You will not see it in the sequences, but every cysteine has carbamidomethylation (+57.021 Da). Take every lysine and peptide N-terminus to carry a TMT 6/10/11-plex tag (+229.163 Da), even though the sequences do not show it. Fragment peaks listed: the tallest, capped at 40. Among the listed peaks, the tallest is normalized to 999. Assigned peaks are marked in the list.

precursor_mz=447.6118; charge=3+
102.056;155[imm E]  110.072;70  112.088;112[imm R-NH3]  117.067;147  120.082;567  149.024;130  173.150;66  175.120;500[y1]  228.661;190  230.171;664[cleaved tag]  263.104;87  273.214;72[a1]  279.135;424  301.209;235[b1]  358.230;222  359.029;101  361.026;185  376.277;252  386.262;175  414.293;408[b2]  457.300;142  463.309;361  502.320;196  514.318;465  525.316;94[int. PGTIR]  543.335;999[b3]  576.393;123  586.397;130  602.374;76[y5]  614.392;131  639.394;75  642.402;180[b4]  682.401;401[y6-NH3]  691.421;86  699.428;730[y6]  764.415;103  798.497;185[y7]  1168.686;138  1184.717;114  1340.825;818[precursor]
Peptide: ALEVPGTIRR
Assignment confidence: confident
Chemical formula: C56[13C]4H106N17[15N]O16 | Monoisotopic mass: 1339.8139 Da | Mass error: -0.2 ppm | Backbone bonds with an ion: 6 of 9 | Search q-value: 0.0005 | Precursor neutral mass: 1339.814 Da

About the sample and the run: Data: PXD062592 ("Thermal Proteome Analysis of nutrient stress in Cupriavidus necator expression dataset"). The sample was sourced from Cupriavidus necator H16. Sample details: strain: H16; material: cells. The protein sample was treated with trypsin for digestion. Data were collected on Q Exactive. These are deconvoluted peaks, so an ion of higher charge, the precursor included, can appear at its 1+ m/z.